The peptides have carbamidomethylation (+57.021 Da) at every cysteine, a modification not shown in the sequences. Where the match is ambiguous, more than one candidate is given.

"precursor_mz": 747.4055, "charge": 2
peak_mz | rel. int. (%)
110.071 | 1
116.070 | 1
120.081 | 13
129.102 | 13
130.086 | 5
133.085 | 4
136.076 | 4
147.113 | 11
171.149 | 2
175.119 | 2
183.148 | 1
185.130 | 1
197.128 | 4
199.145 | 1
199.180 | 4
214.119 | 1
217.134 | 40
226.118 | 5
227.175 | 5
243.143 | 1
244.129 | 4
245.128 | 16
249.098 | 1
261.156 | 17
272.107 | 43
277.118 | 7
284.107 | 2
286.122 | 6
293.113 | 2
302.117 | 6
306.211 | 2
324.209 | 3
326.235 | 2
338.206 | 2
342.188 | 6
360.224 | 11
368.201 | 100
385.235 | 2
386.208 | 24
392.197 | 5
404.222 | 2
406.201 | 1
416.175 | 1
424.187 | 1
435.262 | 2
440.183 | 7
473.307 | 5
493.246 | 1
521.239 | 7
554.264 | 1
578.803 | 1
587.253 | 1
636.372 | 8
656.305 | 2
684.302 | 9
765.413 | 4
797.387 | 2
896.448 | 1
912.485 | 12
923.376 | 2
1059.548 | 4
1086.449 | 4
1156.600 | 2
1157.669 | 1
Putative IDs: {"(pyro)-QLLPFFEYIVNK": 0.99}
Modifications: cyclisation to pyroglutamate on the N-terminus
Calculated mass: 1492.7966 Da
Order taken from the database: Q1-L3
Labelled peaks: 120.081 (imm(F)), 129.102 (y1-H2O), 130.086 (y1-NH3), 136.076 (imm(Y)), 147.113 (y1), 197.128 (a2), 243.143 (y2-H2O), 244.129 (y2-NH3), 261.156 (y2), 338.206 (b3), 360.224 (y3), 392.197 (internal PFF), 424.187 (internal FFE), 435.262 (b4), 440.183 (internal FEY), 473.307 (y4), 521.239 (internal PFFE), 578.803 (y9^2), 587.253 (internal FFEY), 636.372 (y5), 684.302 (internal PFFEY), 765.413 (y6), 797.387 (internal PFFEYI), 912.485 (y7), 1059.548 (y8), 1156.600 (y9)

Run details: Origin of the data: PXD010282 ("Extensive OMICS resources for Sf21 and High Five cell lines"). Species listed for the study: Spodoptera frugiperda and Trichoplusia ni. Conditions of this sample: strain: Sf21; material: cells; extract: tryptic peptides, high pH reversed-phase prefractionated; method: MaxQuant Andromeda peak list, HCD FTMS. Proteolytic enzyme: trypsin. Fragment m/z values are singly charged equivalents where a charge could be assigned, and as recorded otherwise.